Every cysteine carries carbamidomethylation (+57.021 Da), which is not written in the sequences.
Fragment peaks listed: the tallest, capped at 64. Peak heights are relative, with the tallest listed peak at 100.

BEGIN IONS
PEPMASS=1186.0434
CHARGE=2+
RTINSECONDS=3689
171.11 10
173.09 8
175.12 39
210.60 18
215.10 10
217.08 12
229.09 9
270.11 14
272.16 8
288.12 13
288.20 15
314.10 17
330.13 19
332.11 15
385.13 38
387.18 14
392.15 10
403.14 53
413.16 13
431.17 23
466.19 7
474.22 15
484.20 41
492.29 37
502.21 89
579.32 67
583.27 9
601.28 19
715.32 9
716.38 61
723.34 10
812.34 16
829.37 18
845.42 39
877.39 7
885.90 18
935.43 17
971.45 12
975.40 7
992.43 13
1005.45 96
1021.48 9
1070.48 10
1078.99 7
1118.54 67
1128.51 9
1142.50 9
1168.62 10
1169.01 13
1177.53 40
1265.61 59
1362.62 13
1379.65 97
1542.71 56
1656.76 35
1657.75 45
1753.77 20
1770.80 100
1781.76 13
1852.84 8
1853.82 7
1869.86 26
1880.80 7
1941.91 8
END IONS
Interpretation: VDDTAVNNYNFLCEHSGFIR
ID confidence: high, 99%
Chemical formula: C103H151N29O34S
Monoisotopic mass: 2370.0699 Da
Error: +1.0 ppm
Share of listed intensity explained: 90%
Protein: Vitelline membrane outer layer protein 1 homolog (LOC116292777, A0A6P8HLZ2)
Residues: 85-104
Measured neutral mass: 2370.072 Da
Order not shown by the fragments: V1-D2, G17-F18
Interpreted peaks: 171.11: internal AV, 173.09: internal TA, 175.12: y1, 215.10: b2, 217.08: internal DT, 229.09: internal NN, 270.11: internal DTA-H2O, 272.16: internal TAV, 288.12: internal DTA, 288.20: y2, 314.10: internal DDT-H2O, 330.13: b3, 332.11: internal DDT, 387.18: internal DTAV, 392.15: internal NNY, 403.14: internal DDTA, 413.16: b4-H2O, 431.17: b4, 474.22: a5, 484.20: b5-H2O, 492.29: y4, 502.21: b5, 579.32: y5, 583.27: b6-H2O, 601.28: b6, 715.32: b7, 716.38: y6, 812.34: b8-NH3, 829.37: b8, 845.42: y7, 877.39: y14-NH3 2+, 885.90: y14 2+, 935.43: y15 2+, 975.40: b9-NH3, 992.43: b9, 1005.45: y8, 1021.48: y17 2+, 1070.48: y18-NH3 2+, 1078.99: y18 2+, 1118.54: y9, 1177.53: precursor-NH3 2+, 1265.61: y10, 1362.62: y11-NH3, 1379.65: y11, 1542.71: y12, 1656.76: y13, 1657.75: y13 iso1, 1753.77: y14-NH3, 1770.80: y14, 1852.84: y15-NH3, 1869.86: y15

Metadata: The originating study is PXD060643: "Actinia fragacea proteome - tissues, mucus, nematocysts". Taxon: Actinia fragacea. The sample: material: nematocysts; extract: SDT buffer protein extract, trypsin digest. Digested with trypsin. Mass spectrometer: Q Exactive HF.